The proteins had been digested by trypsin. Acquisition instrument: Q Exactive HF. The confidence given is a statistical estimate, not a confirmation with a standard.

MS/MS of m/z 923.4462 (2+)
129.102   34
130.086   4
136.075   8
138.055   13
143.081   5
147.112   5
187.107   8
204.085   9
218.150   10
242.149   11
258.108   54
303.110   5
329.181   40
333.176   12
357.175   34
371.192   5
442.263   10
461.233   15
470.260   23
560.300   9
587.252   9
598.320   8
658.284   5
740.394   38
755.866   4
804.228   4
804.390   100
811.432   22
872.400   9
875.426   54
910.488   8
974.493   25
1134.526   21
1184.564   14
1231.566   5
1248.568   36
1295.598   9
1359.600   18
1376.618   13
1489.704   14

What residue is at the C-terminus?
Lysine, written K.

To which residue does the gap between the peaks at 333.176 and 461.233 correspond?
The distance between the peaks is 128.057, which fits the residue mass of glutamine (Q), 128.059.

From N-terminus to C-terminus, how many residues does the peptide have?
17 residues.

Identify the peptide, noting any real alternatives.
AADVLQNC[+57.0215]VAPM[+15.9949]VQDAK - 99%

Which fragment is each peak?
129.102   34 [y1-H2O]
130.086   4 [y1-NH3]
136.075   8 [?]
138.055   13 [?]
143.081   5 [b2]
147.112   5 [y1]
187.107   8 [?]
204.085   9 [?]
218.150   10 [y2]
242.149   11 [int(LQ)]
258.108   54 [b3]
303.110   5 [?]
329.181   40 [a4]
333.176   12 [y3]
357.175   34 [b4]
371.192   5 [?]
442.263   10 [a5]
461.233   15 [y4]
470.260   23 [b5]
560.300   9 [y5]
587.252   9 [int(PM[+15.9949]VQD)]
598.320   8 [b6]
658.284   5 [int(PM[+15.9949]VQDA)]
740.394   38 [y7-CH4SO]
755.866   4 [?]
804.228   4 [?]
804.390   100 [y7]
811.432   22 [y8-CH4SO]
872.400   9 [?]
875.426   54 [y8]
910.488   8 [?]
974.493   25 [y9]
1134.526   21 [y10]
1184.564   14 [y11-CH4SO]
1231.566   5 [?]
1248.568   36 [y11]
1295.598   9 [?]
1359.600   18 [y12-NH3]
1376.618   13 [y12]
1489.704   14 [y13]